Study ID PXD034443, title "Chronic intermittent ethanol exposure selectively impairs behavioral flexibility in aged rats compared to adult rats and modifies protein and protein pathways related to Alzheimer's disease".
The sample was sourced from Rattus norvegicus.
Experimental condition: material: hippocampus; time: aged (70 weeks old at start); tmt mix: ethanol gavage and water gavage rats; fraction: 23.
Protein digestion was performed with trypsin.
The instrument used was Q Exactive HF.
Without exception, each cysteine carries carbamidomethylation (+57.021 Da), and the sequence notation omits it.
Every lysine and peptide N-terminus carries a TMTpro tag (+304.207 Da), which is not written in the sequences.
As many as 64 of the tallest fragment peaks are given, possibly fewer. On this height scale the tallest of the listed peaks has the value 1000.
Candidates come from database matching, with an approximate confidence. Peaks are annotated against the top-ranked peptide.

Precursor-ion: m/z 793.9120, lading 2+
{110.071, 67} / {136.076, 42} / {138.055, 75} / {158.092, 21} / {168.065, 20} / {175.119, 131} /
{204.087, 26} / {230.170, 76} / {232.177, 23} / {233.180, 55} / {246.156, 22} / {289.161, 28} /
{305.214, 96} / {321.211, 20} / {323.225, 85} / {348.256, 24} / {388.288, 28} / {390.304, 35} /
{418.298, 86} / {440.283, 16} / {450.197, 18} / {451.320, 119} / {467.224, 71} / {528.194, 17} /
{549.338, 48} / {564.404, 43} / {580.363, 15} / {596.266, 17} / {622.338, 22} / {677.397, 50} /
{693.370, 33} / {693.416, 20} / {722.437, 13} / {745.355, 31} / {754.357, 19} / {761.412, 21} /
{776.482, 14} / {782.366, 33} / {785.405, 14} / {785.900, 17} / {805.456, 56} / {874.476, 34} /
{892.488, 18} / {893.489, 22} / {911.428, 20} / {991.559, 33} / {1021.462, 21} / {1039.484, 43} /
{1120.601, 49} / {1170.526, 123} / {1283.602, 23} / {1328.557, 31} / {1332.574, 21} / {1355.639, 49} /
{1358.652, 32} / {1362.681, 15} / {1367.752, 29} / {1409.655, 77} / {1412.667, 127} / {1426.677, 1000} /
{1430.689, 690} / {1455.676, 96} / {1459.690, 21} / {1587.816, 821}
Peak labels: 175.119 y1; 467.224 y3; 596.266 y4; 782.366 y6; 418.298 b1; 549.338 b2; 677.397 b3; 805.456 b4; 892.488 b5; 991.559 b6; 1120.601 b7; 158.092 y1-NH3; 450.197 y3-NH3; 1021.462 y8-NH3; 874.476 b5-H2O; 390.304 a1; 785.405 precursor-NH3++; 136.076 Y immonium; 305.214 cleaved tag; 785.900 precursor-NH3++ isotope
Plausible peptides:
1) LMQQSVEYER (confidence 99%)
Chemical formula: C62[13C]7H112N16[15N]2O22S; Calculated mass: 1585.8095 Da; Precursor mass error: -0.0 ppm; Explained intensity: 18%; Bond coverage: 8 of 9; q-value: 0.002; Source protein: T-complex 11 like 1 (Tcp11l1, A0A8I5ZPS2); Organism: Rattus norvegicus; Termini: one end was not made by the enzyme